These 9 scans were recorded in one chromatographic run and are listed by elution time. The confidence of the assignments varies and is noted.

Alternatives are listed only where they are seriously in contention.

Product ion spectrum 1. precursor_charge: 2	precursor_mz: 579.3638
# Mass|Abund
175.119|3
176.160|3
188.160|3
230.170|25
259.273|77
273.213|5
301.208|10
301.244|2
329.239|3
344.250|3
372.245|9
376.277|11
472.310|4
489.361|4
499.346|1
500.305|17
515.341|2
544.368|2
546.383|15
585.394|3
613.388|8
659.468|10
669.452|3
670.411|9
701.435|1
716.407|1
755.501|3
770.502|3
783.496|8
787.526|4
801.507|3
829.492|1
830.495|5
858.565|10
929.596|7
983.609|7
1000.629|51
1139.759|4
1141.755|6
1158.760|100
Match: [TMT6plex]-VLGAVNTVR [leaning] or [TMT6plex]-VIGAVNTVR [doubtful]
I/L variants: identical fragment masses.
Peak labels, assuming the first:
ion	m/z
y1	175.12
cleaved tag	230.17
a1	301.24
b1	329.24
b3	499.35
b5	669.45
y7	716.41
a6	755.50
b6	783.50
y8	829.49
b8	983.61

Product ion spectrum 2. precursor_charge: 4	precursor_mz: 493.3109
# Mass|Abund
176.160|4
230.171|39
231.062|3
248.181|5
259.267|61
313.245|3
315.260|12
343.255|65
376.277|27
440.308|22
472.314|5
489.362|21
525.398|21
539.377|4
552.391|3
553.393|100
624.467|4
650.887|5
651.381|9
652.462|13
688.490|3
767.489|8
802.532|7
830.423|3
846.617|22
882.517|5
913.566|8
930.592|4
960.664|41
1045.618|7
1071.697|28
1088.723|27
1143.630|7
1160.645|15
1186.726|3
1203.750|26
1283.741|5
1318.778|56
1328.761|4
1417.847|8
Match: [TMT6plex]-LPLVDDQNK[TMT6plex]LK[TMT6plex] [confident]
Peak labels:
ion	m/z
cleaved tag	230.17
internal DD	231.06
a1	315.26
b1	343.26
y1	376.28
b2	440.31
y2	489.36
a3	525.40
b3	553.39
a4	624.47
y7-H2O++	650.89
y7-NH3++	651.38
b4	652.46
b5	767.49
y3	846.62
b6	882.52
y4	960.66
y5-NH3	1071.70
y5	1088.72
y6-NH3	1186.73
y6	1203.75
y7	1318.78
y8	1417.85

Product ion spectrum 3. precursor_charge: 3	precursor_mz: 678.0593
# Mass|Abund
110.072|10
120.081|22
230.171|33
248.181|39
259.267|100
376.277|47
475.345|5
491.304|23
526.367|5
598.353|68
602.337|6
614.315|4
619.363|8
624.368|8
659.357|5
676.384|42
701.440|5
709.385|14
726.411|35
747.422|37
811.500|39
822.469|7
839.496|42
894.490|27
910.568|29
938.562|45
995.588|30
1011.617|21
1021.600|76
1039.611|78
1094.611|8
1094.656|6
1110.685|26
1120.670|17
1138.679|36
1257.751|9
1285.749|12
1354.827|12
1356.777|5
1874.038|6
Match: [TMT6plex]-RPDQLVTVFAGQDK[TMT6plex] [confident]
Peak labels:
ion	m/z
imm. F	120.08
cleaved tag	230.17
y1	376.28
y2	491.30
b3	598.35
y3-NH3	602.34
y3	619.36
y4-NH3	659.36
y4	676.38
b4-NH3	709.39
b4	726.41
y5	747.42
a5	811.50
b5-NH3	822.47
b5	839.50
y6	894.49
a6	910.57
b6	938.56
a7	1011.62
b7-H2O	1021.60
b7	1039.61
y8	1094.61
a8	1110.69
b8-H2O	1120.67
b8	1138.68
a9	1257.75
b9	1285.75
b10	1356.78

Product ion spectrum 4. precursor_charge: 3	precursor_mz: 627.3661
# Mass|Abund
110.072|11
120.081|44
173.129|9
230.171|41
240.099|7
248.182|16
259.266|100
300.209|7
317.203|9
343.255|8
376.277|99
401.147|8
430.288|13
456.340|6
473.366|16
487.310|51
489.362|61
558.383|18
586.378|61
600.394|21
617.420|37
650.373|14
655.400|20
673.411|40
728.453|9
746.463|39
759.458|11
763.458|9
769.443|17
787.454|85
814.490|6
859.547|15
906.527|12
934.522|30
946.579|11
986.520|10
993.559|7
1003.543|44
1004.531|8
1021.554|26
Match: [TMT6plex]-SIGVSNFSLEQLK[TMT6plex] [confident]
Peak labels:
ion	m/z
imm. F	120.08
cleaved tag	230.17
b1	317.20
y1	376.28
b2	430.29
b3	487.31
y2	489.36
a4	558.38
b4	586.38
y3-NH3	600.39
y3	617.42
b5-H2O	655.40
b5	673.41
y4-H2O	728.45
y4	746.46
a6	759.46
b6-H2O	769.44
b6	787.45
y5	859.55
a7	906.53
b7	934.52
y6	946.58
a8	993.56
b8-H2O	1003.54
b8-NH3	1004.53
b8	1021.55

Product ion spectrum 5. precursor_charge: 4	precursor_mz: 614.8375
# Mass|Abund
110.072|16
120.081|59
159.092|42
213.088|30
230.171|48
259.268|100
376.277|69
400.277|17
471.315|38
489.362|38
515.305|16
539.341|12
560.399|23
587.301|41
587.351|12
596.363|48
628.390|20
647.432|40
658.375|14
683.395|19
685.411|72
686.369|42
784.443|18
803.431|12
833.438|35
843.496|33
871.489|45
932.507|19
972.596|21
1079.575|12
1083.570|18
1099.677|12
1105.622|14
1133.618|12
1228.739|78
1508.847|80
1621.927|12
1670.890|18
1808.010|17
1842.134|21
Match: [TMT6plex]-GDANVFVFPSLEAGNIGYK[TMT6plex] [fairly confident]
Peak labels:
ion	m/z
imm. F	120.08
cleaved tag	230.17
y1	376.28
y2	539.34
b4	587.30
y3	596.36
a5	658.38
b5	686.37
b6	833.44
b7	932.51
b8	1079.58
Probable co-eluting peptide: [TMT6plex]-EVGLGWPDLSALK[TMT6plex]/3 at m/z 615.03, with y2 489.36, b3 515.31, y3 560.40, b4 628.39, y4 647.43, b5 685.41, b6 871.49, y7 972.60, b8 1083.57

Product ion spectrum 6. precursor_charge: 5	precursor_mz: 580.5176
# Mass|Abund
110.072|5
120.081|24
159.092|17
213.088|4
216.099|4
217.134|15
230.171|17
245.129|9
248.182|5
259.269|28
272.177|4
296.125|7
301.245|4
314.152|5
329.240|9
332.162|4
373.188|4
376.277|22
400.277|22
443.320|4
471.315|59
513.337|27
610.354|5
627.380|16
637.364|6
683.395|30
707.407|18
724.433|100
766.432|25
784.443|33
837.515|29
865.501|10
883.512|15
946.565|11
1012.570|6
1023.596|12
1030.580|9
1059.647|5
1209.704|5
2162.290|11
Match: [TMT6plex]-VAAPDTVFPFSQAESVWLPNHK[TMT6plex] [confident]
Peak labels:
ion	m/z
imm. H	110.07
imm. F	120.08
imm. W	159.09
internal PD	213.09
internal SQ	216.10
internal FP-CO	217.13
cleaved tag	230.17
internal FP	245.13
a1	301.25
internal PFS-H2O	314.15
b1	329.24
internal PFS	332.16
internal SVW	373.19
y1	376.28
b2	400.28
a3	443.32
b3	471.32
y2	513.34
y3-NH3	610.35
y3	627.38
b5	683.40
y4-NH3	707.41
y4	724.43
b6-H2O	766.43
b6	784.44
y5	837.52
b7-H2O	865.50
b7	883.51
b8-H2O	1012.57
y6	1023.60
b8	1030.58
y8	1209.70

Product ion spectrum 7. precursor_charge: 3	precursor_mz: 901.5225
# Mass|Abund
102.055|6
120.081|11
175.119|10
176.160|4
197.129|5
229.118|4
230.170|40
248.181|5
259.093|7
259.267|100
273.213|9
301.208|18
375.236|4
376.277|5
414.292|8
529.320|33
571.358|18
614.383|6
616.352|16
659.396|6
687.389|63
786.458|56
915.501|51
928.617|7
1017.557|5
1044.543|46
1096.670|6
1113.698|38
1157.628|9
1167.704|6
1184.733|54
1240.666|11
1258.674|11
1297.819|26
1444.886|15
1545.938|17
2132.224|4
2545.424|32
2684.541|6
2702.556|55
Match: [TMT6plex]-AIDSAVEELTFIAGQK[TMT6plex]PVVTR [confident]
Peak labels:
ion	m/z
imm. E	102.06
imm. F	120.08
y1	175.12
internal PV	197.13
internal ID	229.12
cleaved tag	230.17
internal EE	259.09
a1	273.21
b1	301.21
y3	375.24
b2	414.29
b3	529.32
y5	571.36
internal AGQK[TMT6plex]	614.38
b4	616.35
a5	659.40
b5	687.39
b6	786.46
b7	915.50
y6	928.62
b8	1044.54
y8-NH3	1096.67
y8	1113.70
b9	1157.63
y9-NH3	1167.70
y9	1184.73
b10-H2O	1240.67
b10	1258.67
y10	1297.82
y11	1444.89
y12	1545.94
b16	2132.22
p	2702.56

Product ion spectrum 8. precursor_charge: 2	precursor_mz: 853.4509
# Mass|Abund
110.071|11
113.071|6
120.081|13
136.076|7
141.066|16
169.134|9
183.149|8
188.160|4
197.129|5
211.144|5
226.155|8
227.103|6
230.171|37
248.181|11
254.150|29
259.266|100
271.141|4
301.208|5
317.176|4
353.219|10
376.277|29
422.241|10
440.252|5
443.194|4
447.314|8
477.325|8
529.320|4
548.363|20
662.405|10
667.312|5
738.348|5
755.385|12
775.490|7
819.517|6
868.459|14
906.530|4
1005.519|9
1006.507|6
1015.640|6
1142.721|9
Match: [Acetyl]-PLVSMTEMLNTAK[TMT6plex] [fairly confident]
Peak labels:
ion	m/z
cleaved tag	230.17
y1	376.28
y2	447.31
y3	548.36
y4	662.41
y5	775.49
y6	906.53

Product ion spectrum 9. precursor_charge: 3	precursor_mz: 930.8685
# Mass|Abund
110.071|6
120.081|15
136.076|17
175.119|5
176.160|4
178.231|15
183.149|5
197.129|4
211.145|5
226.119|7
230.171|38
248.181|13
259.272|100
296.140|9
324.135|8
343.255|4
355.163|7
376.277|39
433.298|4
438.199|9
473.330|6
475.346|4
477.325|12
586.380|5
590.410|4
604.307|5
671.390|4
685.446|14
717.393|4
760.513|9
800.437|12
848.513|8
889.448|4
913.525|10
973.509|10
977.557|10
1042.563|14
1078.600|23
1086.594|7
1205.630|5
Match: [TMT6plex]-SIVGVYETPQETIAAIEGLLTK[TMT6plex] [fairly confident]
Peak labels:
ion	m/z
imm. Y	136.08
cleaved tag	230.17
internal PQE	355.16
y1	376.28
y2	477.33
b4	586.38
y3	590.41
b5	685.45
y5	760.51
b6	848.51
b7	977.56
b8	1078.60

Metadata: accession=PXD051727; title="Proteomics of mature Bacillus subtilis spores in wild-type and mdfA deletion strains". The analysed material came from Bacillus subtilis PY79. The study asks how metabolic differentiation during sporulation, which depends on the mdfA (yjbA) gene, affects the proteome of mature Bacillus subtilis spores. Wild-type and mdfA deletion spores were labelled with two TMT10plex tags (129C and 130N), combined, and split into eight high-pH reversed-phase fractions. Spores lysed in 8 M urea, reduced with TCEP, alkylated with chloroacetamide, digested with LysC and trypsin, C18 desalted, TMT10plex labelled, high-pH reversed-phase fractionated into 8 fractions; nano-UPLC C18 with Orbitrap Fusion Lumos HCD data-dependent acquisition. Proteins were cut into peptides with trypsin.